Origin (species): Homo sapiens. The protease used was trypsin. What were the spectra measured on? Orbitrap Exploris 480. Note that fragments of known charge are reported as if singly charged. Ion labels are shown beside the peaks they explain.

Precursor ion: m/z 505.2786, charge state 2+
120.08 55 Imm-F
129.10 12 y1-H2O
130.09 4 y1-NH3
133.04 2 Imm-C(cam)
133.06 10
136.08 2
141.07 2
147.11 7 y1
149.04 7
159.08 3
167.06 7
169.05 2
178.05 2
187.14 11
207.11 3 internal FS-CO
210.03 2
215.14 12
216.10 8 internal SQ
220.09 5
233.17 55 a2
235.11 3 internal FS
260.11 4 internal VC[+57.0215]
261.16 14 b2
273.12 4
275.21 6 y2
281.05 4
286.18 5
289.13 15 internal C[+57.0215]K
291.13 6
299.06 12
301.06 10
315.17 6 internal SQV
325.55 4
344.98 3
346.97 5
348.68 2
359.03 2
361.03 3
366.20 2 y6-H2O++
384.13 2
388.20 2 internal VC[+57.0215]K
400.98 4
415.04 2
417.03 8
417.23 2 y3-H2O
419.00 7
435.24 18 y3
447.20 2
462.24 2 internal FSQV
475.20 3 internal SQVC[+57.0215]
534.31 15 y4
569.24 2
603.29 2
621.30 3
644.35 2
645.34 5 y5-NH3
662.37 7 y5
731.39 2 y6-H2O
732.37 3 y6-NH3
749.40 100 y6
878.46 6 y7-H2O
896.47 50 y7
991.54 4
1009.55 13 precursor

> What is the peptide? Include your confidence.
1) LFSQVC[+57.0215]KK, very strong

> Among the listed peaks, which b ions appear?
b2.

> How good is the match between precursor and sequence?
Computed m/z 505.2786, giving 0.0 ppm error.

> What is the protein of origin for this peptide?
Ubiquitin carboxyl-terminal hydrolase 16 (USP16, Q9Y5T5), residues 281 to 288.